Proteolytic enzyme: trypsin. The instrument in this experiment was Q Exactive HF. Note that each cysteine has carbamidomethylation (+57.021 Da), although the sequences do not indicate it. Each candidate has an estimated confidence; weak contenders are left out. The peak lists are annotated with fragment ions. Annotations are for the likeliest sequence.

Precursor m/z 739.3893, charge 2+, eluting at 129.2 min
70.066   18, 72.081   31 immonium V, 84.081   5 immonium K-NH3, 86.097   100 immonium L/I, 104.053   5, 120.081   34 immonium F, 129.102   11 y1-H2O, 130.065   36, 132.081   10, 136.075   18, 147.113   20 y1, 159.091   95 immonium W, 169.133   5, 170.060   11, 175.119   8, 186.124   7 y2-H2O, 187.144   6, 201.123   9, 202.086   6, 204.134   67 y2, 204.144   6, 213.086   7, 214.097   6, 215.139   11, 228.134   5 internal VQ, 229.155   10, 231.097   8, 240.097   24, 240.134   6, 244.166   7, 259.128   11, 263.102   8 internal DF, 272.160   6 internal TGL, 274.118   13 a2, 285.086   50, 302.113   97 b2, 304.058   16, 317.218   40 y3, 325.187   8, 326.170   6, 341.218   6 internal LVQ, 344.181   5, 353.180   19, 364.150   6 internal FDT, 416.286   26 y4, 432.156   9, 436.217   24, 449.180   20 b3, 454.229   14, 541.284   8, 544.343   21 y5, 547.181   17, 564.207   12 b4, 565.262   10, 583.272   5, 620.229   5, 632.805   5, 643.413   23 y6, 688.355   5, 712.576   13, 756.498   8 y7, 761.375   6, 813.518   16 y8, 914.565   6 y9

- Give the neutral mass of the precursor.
  It comes to 1476.764 Da, via (m/z − 1.00728) × 2.

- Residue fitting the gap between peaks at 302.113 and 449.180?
  Gap: 147.067 | Match: phenylalanine (F) | Residue mass: 147.068

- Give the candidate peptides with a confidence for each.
  WDFDTGLVQVLGK (very strong, 99%)

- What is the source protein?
  Cell cycle arrest protein BUB3 (CNAG_02267, J9VSH2), residues 80 to 92.

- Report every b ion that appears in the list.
  b2, b3 and b4.